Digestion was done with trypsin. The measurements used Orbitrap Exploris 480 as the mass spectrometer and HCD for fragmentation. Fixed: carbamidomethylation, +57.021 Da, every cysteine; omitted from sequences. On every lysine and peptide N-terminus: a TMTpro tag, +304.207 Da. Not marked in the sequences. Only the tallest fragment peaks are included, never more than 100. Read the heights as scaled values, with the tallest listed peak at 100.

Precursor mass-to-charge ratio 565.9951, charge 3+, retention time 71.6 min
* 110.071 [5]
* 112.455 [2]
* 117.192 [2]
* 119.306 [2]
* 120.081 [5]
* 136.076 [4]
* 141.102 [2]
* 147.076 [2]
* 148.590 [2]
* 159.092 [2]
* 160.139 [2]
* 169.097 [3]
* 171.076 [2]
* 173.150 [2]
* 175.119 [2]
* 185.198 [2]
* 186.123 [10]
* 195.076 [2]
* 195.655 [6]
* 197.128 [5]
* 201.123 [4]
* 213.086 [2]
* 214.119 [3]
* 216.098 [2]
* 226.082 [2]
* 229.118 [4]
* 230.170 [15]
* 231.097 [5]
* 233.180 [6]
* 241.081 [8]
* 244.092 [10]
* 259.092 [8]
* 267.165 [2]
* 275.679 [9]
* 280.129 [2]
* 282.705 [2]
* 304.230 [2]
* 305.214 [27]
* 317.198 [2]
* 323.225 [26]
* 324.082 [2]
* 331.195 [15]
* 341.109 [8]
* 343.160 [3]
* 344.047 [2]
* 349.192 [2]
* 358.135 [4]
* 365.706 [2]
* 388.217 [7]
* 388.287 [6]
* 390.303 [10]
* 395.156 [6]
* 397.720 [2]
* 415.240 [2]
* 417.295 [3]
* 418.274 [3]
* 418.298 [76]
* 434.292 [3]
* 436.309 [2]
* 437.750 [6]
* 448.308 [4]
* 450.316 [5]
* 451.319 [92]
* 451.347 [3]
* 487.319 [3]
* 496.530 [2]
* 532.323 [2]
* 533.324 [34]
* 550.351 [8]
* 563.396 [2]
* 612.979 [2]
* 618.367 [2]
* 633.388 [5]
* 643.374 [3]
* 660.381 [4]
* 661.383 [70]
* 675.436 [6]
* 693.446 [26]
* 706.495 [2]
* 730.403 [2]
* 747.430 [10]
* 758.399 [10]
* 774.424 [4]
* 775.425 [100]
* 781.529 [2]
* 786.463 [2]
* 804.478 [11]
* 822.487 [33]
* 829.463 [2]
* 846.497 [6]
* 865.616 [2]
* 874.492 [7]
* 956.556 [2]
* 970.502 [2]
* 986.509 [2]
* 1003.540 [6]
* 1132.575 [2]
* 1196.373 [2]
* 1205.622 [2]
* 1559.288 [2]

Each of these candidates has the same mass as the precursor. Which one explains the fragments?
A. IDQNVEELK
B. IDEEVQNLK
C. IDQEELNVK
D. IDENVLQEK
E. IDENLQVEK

IDQNVEELK, candidate A.

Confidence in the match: almost certain
Matched peaks: 451.319 is y1, 282.705 is y2^2+, 693.446 is y3, 822.487 is y4, 418.298 is b1, 533.324 is b2, 661.383 is b3, 775.425 is b4, 874.492 is b5, 1003.540 is b6, 1132.575 is b7, 434.292 is y1-17, 675.436 is y3-18, 804.478 is y4-18, 643.374 is b3-18, 758.399 is b4-17, 986.509 is b6-17, 390.303 is a1, 633.388 is a3, 747.430 is a4, 846.497 is a5, 186.123 is internal NV-28, 201.123 is internal VE-28, 214.119 is internal NV, 216.098 is internal DQ-28, 229.118 is internal VE, 231.097 is internal EE-28, 241.081 is internal EE-18, 244.092 is internal DQ, 259.092 is internal EE, 343.160 is internal NVE, 358.135 is internal DQN, 305.214 is cleaved tag